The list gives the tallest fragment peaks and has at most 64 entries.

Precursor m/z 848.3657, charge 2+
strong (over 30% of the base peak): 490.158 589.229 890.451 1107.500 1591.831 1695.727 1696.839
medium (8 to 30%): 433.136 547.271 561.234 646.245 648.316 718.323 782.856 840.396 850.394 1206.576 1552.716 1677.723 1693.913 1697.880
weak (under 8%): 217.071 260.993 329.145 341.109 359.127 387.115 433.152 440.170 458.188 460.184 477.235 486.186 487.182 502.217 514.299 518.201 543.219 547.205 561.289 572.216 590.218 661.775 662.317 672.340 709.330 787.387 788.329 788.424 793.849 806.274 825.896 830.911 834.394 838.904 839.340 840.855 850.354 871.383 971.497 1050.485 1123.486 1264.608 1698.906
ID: no confident match
Precursor neutral mass: 1694.717 Da

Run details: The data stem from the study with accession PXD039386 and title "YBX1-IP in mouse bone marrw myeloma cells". Species sampled: Mus musculus. Experimental condition: material: bone marrow myeloma cells; treatment: immunoprecipitation with anti-YBX1 antibody; extract: YBX1 immunoprecipitate, in-gel trypsin digest. The protease used was trypsin. The mass spectrometer used was Q Exactive HF, with CID as the fragmentation method.